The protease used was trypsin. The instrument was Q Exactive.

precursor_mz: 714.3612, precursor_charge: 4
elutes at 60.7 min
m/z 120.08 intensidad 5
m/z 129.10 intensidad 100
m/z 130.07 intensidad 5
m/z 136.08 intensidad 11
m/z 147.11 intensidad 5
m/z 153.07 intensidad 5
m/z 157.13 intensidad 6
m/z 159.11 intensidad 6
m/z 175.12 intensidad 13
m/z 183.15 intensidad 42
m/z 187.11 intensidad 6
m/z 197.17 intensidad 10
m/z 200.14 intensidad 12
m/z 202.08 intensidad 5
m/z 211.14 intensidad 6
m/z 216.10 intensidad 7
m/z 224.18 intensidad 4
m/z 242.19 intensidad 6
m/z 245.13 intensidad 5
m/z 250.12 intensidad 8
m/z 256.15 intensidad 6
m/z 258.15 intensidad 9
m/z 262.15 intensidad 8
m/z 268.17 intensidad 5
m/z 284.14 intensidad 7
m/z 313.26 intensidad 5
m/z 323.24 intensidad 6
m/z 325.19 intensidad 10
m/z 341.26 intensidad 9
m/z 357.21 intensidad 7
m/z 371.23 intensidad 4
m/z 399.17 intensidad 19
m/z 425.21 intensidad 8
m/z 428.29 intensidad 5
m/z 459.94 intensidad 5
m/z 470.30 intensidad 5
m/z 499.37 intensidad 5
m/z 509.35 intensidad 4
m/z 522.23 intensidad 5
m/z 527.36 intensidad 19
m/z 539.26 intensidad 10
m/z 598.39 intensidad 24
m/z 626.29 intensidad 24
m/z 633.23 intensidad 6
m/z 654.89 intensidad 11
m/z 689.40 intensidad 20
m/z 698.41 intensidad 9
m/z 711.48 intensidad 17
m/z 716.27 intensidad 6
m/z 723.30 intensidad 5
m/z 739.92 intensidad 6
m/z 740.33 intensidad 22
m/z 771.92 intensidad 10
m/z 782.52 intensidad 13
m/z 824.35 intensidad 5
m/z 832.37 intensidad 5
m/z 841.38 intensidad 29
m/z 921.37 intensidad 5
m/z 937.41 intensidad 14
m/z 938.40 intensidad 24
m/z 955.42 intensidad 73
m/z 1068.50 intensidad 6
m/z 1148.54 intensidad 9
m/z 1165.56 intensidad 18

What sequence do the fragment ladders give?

The precursor appears at m/z 714.3612 with charge 4+; its neutral mass is 2853.416 Da.

The y ions, taken from the C-terminus, build up from water plus a proton (19.018):
y1 175.12: +156.10 = R
y2 262.15: +87.03 = S
y3 425.21: +163.06 = Y
y4 539.26: +114.05 = N
y5 626.29: +87.03 = S
y6 740.33: +114.04 = N
y7 841.38: +101.05 = T
y8 955.42: +114.04 = N
y9 1068.50: +113.08 = L/I
y10 1165.56: +97.06 = P
Subtracting the last y ion from MH+: 1688.86 = a gap that this step does not resolve

b ladder as read from the N-terminus, with a proton (1.007) as the base:
b2 242.19: +241.18 = perhaps K + L/I (order unknown)
b3 341.26: +99.07 = V
b4 428.29: +87.03 = S
b5 527.36: +99.07 = V
b6 598.39: +71.03 = A
b7 711.48: +113.09 = L/I
b8 782.52: +71.04 = A

Between the cleavages of b 782.52 and y 1165.56, by the precursor mass: 907.35 = a gap that this step does not resolve

What the steps support is [241.18]VSVALA[907.35]PLNTNSNYSR; they leave the rest open. L stands for leucine or isoleucine, which have the same mass.

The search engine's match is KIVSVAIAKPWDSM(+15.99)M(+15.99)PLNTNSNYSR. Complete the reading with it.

KI accounts for the 241.18 gap (calc. 241.179).
KPWDSM(+15.99)M(+15.99) accounts for the 907.35 gap (calc. 907.357).
Its calculated mass is 2853.415 Da, and the precursor gives 2853.416.

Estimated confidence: 0.99
Identified fragments: y1 175.12, y2 262.15, y3 425.21, y4 539.26, y5 626.29, y6 740.33, y7 841.38, y8 955.42, y9 1068.50, y10 1165.56, b2 242.19, b3 341.26, b4 428.29, b5 527.36, b6 598.39, b7 711.48, b8 782.52, b12++ 654.89, b13++ 698.41, b14++ 771.92, y2-NH3 245.13, y4-NH3 522.23, y6-NH3 723.30, y7-NH3 824.35, y8-H2O 937.41, y8-NH3 938.40, y10-NH3 1148.54, b2-H2O 224.18, b3-H2O 323.24, b5-H2O 509.35, b13-H2O++ 689.40, a3 313.26, internal-VS-CO 159.11, internal-PL-CO 183.15, internal-VS 187.11, internal-AK 200.14, internal-NS 202.08, internal-PL 211.14, internal-NT 216.10, internal-PW-CO 256.15, internal-SVA 258.15, internal-PW 284.14, internal-PLN 325.19, internal-VSVA 357.21, internal-SVAI 371.23, internal-PWD 399.17, internal-PWDSM(+15.99) 633.23, imm. Y 136.08